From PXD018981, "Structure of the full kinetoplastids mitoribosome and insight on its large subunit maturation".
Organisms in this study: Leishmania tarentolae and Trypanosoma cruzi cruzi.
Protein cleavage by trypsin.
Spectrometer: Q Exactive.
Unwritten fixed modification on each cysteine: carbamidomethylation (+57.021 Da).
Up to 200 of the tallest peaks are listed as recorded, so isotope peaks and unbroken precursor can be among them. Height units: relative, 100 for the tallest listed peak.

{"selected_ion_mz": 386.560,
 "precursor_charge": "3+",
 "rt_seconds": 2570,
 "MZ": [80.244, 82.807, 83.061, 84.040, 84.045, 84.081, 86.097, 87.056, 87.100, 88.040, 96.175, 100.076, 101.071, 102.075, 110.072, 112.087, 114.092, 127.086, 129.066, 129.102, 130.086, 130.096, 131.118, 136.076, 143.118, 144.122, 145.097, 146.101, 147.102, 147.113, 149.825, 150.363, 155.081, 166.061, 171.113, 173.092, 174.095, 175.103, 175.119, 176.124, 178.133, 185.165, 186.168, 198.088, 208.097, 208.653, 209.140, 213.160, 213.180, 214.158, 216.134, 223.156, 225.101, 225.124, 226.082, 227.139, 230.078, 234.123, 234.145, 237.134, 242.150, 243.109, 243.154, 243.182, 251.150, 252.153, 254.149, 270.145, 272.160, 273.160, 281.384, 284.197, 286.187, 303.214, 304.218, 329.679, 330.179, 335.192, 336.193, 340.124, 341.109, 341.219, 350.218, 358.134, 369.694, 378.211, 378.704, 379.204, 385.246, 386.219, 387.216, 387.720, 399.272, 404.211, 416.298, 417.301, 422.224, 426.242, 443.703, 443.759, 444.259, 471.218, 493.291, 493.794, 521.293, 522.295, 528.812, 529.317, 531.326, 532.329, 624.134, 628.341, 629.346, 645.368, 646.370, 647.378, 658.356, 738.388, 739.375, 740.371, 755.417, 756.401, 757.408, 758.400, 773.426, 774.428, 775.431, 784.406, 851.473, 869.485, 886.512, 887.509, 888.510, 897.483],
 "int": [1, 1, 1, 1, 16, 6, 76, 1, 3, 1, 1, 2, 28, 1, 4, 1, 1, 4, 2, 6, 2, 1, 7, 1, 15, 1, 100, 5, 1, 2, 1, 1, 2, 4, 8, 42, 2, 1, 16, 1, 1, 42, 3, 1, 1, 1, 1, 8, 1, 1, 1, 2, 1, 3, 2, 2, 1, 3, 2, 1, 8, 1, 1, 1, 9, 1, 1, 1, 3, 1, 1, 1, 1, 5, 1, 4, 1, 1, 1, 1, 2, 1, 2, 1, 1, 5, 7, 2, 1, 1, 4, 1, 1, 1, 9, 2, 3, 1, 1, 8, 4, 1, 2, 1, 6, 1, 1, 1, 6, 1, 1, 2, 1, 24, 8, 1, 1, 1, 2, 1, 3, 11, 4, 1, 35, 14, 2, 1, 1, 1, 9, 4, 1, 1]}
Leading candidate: TAVIQNDLKR, probability 0.99
Modified residues: none
Molecular formula: C49H88N16O16
Calculated monoisotopic mass: 1156.6564 Da
Bond coverage: 9 of 9
From protein: Uncharacterized protein (LtaPh_2211700, A0A640KGL0)
Residues: 58-67
Organism: Leishmania tarentolae
Peaks accounted for:
* 84.05 = imm Q-NH3
* 84.08 = imm K-NH3
* 86.10 = imm L/I
* 87.06 = imm N
* 87.10 = imm L/I iso1
* 88.04 = imm D
* 101.07 = imm Q
* 102.08 = imm Q iso1
* 112.09 = imm R-NH3
* 143.12 = internal AV-CO
* 144.12 = internal AV-CO iso1
* 145.10 = a2
* 146.10 = a2 iso1
* 147.10 = a2 iso2
* 155.08 = b2-H2O
* 171.11 = internal AV
* 173.09 = b2
* 174.10 = b2 iso1
* 175.12 = y1
* 176.12 = y1 iso1
* 185.17 = internal VI-CO
* 186.17 = internal VI-CO iso1
* 208.65 = y3²⁺
* 213.16 = internal VI
* 230.08 = internal ND
* 242.15 = internal IQ
* 243.11 = internal QN
* 243.15 = internal IQ iso1
* 254.15 = b3-H2O
* 272.16 = b3
* 273.16 = b3 iso1
* 284.20 = internal AVI
* 286.19 = y2-NH3
* 303.21 = y2
* 304.22 = y2 iso1
* 341.22 = internal VIQ
* 358.13 = internal QND
* 378.21 = y6-H2O²⁺
* 378.70 = y6-NH3²⁺
* 379.20 = y6-NH3²⁺ iso1
* 399.27 = y3-NH3
* 416.30 = y3
* 417.30 = y3 iso1
* 443.76 = y7²⁺
* 444.26 = y7²⁺ iso1
* 471.22 = internal IQND
* 493.29 = y8²⁺
* 493.79 = y8²⁺ iso1
* 528.81 = y9²⁺
* 529.32 = y9²⁺ iso1
* 531.33 = y4
* 532.33 = y4 iso1
* 628.34 = y5-NH3
* 629.35 = y5-NH3 iso1
* 645.37 = y5
* 646.37 = y5 iso1
* 647.38 = y5 iso2
* 755.42 = y6-H2O
* 756.40 = y6-NH3
* 757.41 = y6-NH3 iso1
* 773.43 = y6
* 774.43 = y6 iso1
* 775.43 = y6 iso2
* 869.49 = y7-NH3
* 886.51 = y7
* 887.51 = y7 iso1
* 888.51 = y7 iso2